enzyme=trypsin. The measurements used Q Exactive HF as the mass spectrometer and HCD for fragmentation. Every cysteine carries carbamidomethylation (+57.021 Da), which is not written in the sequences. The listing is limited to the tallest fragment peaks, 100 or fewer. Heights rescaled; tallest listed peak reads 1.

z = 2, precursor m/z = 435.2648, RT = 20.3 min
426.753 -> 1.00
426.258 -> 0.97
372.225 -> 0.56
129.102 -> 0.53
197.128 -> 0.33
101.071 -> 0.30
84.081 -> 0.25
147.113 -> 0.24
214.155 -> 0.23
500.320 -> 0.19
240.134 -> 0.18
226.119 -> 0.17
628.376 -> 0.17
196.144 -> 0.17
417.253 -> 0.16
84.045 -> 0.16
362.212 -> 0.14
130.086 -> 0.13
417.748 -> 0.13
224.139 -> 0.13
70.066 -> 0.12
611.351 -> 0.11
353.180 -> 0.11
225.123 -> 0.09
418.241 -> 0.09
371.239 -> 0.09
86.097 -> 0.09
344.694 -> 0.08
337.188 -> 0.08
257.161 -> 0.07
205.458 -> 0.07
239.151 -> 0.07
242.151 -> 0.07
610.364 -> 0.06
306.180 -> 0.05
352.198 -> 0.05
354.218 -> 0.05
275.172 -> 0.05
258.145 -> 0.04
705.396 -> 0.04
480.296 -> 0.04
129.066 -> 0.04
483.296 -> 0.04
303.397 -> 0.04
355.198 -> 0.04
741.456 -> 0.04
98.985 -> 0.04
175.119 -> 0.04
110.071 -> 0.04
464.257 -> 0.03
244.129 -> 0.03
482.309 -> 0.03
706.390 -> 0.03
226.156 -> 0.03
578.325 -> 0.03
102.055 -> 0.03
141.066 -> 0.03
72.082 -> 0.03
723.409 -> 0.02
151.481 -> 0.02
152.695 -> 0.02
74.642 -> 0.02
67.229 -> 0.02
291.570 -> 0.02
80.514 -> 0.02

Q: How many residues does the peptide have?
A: Its length is 7 residues.

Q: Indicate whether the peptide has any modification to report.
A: Modifications to report: none.

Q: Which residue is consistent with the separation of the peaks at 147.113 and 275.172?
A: Peak-to-peak difference 128.059; matches glutamine (Q), residue mass 128.059.

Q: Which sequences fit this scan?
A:
  QLQKPQK, high, 99%

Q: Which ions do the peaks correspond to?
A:
y1 147.113
y2 275.172
y3 372.225
y4 500.320
y5 628.376
y6 741.456
y6²⁺ 371.239
b2 242.151
b6 723.409
b6²⁺ 362.212
y1-H2O 129.102
y1-NH3 130.086
y2-H2O 257.161
y2-NH3 258.145
y3-NH3 355.198
y4-H2O 482.309
y4-NH3 483.296
y5-NH3 611.351
y5-NH3²⁺ 306.180
b2-H2O 224.139
b2-NH3 225.123
b3-H2O 352.198
b3-NH3 353.180
b4-H2O 480.296
b5-NH3 578.325
b6-H2O 705.396
b6-NH3 706.390
a1 101.071
a2 214.155
prec-H2O²⁺ 426.258
prec-NH3²⁺ 426.753
internal PQ 226.119
internal KP 226.156
imm P 70.066
imm Q-NH3 84.045
imm K-NH3 84.081
imm L/I 86.097

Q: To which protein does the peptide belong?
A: Ribosome quality control complex subunit NEMF (NEMF, O60524), residues 449 to 455.

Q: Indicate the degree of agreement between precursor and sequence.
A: The m/z should be 435.2638 in theory, so the error is +2.3 ppm.

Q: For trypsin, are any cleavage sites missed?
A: No site was missed.

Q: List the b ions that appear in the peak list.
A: b2 and b6.